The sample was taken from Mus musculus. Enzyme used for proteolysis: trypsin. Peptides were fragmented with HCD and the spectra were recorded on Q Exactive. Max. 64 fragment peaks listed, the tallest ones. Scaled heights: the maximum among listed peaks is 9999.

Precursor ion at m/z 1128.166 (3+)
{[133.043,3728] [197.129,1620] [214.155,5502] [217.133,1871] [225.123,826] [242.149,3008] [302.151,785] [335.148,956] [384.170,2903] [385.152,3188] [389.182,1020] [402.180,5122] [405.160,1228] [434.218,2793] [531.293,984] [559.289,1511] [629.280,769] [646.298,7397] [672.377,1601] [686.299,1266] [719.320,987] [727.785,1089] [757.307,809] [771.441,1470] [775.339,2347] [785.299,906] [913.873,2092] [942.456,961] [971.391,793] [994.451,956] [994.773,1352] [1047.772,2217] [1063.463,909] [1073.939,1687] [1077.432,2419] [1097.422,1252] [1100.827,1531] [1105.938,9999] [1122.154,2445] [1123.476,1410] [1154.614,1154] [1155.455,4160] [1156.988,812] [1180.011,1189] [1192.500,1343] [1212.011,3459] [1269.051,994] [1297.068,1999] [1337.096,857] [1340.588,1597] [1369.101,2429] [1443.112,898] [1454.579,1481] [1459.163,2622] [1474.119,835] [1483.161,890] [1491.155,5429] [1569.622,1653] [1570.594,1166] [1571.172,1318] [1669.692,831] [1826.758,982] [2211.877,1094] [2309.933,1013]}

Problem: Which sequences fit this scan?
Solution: QIC(cam)PFGSGIIVGPDDSAVDM(ox)DEC(cam)KEPDVC(cam)R
Estimated probability: 99%

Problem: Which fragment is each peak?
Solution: 335.148 = y2 +C(cam)R, 434.218 = y3 +V, 775.339 = y6 +EPD, 1063.463 = y8 +C(cam)K, 1192.500 = y9 +E, 1454.579 = y11 +M(ox)D, 727.785 = y11^2, 1569.622 = y12 +D, 785.299 = y12^2, 1826.758 = y15 +SAV, 913.873 = y15^2, 971.391 = y16^2 +D, 1077.432 = y18^2 +PD, 1105.938 = y19^2 +G, 2309.933 = y20 +V, 1155.455 = y20^2, 1212.011 = y21^2 +I, 1297.068 = y23^2 +GI, 1340.588 = y24^2 +S, 1491.155 = y27^2 +PFG, 1571.172 = y28^2 +C(cam), 242.149 = b2 +QI, 402.180 = b3 +C(cam), 646.298 = b5 +PF, 1369.101 = b25^2, 1073.939 = y19-CH4SO^2, 1097.422 = y19-NH3^2, 1123.476 = y20-CH4SO^2, 1180.011 = y21-CH4SO^2, 1459.163 = y27-CH4SO^2, 225.123 = b2-NH3, 384.170 = b3-H2O, 385.152 = b3-NH3, 629.280 = b5-NH3, 686.299 = b6-NH3, 942.456 = b9-H2O, 1154.614 = b11-H2O, 214.155 = a2, 1122.154 = prec-H2O^3, 302.151 = internal PFG, 389.182 = internal PFGS, 405.160 = internal C(cam)PF, 559.289 = internal PFGSGI, 133.043 = imm C(cam)

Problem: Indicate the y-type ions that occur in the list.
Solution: y2, y3, y6, y8, y9, y11, y12, y15, y16, y18, y19, y20, y21, y23, y24, y27 and y28.

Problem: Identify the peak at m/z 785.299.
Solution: Ion y12^2 is the peak at m/z 785.299: the last 12 residues (DMDECKEPDVCR), charge 2+.